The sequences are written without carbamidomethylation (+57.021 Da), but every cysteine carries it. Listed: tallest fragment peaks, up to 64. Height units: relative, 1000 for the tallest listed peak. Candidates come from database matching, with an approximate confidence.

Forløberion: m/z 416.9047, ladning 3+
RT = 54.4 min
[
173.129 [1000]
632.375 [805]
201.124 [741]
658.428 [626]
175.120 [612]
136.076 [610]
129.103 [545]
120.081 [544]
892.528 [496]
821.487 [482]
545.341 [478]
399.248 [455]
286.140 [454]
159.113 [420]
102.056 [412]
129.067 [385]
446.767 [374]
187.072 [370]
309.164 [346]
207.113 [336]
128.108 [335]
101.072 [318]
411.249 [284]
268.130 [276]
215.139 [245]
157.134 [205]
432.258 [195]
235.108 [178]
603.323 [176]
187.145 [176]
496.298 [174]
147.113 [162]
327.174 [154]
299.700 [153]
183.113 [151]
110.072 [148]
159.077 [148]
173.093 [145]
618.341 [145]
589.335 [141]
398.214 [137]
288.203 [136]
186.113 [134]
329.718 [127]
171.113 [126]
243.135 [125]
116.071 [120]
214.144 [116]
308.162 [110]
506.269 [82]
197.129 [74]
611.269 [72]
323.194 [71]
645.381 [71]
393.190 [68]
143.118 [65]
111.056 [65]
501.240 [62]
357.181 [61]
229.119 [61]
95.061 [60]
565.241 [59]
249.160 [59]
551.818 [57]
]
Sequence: AGQ[+0.9840]VAYLEKLR [almost certain]
Mods: deamidation on Q3
Error: +3.9 ppm
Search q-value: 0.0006
Precursor neutral mass: 1247.692 Da
Peak annotations: 101.07 -> a2 | 102.06 -> immonium E | 111.06 -> b2-H2O | 129.07 -> b2 | 136.08 -> immonium Y | 175.12 -> y1 | 286.14 -> internal GQ[+0.9840]V | 288.20 -> y2 | 329.72 -> y5 2+ | 357.18 -> b4 | 411.25 -> y6 2+ | 446.77 -> y7 2+ | 496.30 -> y8 2+ | 545.34 -> y4 | 551.82 -> y9-H2O 2+ | 589.34 -> y10 2+ | 658.43 -> y5 | 821.49 -> y6 | 892.53 -> y7

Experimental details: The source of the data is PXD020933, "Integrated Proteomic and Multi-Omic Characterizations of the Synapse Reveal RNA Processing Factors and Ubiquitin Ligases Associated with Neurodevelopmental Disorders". Organisms in this study: Homo sapiens and Mus musculus. Sample conditions: material: cortex; genotype: wild type; treatment: immunoprecipitation with anti-CUL3; time: adult; extract: immunoprecipitate. Protease: trypsin. Instrument: Q Exactive (fragmentation by HCD).